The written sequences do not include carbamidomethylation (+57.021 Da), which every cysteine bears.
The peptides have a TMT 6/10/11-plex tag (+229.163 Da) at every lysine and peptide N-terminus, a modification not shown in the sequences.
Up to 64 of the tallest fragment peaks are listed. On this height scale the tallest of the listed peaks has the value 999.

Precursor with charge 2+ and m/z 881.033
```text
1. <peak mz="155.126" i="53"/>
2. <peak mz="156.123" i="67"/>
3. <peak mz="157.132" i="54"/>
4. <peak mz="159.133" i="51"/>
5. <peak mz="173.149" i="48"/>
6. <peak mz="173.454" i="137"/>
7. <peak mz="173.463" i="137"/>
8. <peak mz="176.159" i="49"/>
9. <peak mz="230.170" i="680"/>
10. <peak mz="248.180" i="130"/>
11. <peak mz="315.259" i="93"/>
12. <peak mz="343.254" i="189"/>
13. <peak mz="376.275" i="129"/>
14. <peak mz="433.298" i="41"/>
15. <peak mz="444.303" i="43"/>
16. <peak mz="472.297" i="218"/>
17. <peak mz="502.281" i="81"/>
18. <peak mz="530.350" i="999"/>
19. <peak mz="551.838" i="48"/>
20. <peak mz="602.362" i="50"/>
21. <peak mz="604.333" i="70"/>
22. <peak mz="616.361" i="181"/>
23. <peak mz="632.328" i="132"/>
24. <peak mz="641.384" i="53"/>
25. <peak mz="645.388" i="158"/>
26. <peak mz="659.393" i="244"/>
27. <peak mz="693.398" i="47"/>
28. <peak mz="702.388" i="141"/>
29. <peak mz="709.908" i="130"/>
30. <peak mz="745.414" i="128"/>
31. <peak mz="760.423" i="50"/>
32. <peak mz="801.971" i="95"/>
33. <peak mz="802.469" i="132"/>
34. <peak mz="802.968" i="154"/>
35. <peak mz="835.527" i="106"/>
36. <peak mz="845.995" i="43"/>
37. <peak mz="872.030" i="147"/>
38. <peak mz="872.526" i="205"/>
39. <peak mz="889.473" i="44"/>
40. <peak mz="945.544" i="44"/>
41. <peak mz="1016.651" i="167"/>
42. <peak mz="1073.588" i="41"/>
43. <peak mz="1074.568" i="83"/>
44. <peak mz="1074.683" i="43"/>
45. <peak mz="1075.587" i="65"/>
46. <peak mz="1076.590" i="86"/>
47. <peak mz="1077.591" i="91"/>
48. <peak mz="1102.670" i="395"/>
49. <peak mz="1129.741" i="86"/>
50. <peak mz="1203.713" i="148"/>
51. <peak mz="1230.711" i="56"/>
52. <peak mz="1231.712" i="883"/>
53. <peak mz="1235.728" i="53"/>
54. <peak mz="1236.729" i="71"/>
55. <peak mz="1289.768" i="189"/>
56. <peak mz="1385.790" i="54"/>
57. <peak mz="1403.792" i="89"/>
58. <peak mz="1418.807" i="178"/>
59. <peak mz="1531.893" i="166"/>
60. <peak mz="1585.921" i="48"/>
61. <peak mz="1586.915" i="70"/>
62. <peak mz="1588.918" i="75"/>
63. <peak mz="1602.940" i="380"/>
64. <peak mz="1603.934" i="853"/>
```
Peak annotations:
- intact tag, 230.170
- a1, 315.259
- b1, 343.254
- y1, 376.275
- y2, 433.298
- a2, 444.303
- b2, 472.297
- y3, 530.350
- b5^2, 551.838
- a3, 604.333
- b6^2, 616.361
- b3, 632.328
- y4-H2O, 641.384
- y7^2, 645.388
- y4, 659.393
- b8^2, 693.398
- y8^2, 709.908
- b4, 745.414
- int(ECLK), 760.423
- prec-H2O^2, 872.030
- prec-NH3^2, 872.526
- y5, 1016.651
- b5, 1102.670
- y6, 1129.741
- a6, 1203.713
- b6, 1231.712
- y7, 1289.768
- b8, 1385.790
- y8, 1418.807
Peptide matches:
1) LECLKEPGK 99%
Calculated mass: 1760.0475 Da; Bond coverage: 8 of 8; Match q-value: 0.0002; Protein: Calcium-binding tyrosine phosphorylation-regulated protein (CABYR, O75952); Species: Homo sapiens

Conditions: Sample from Homo sapiens. Experimental condition: material: sperm from semen; clinical group: normal. Proteolysis was carried out with trypsin. Acquisition details: instrument Orbitrap Fusion, fragmentation HCD.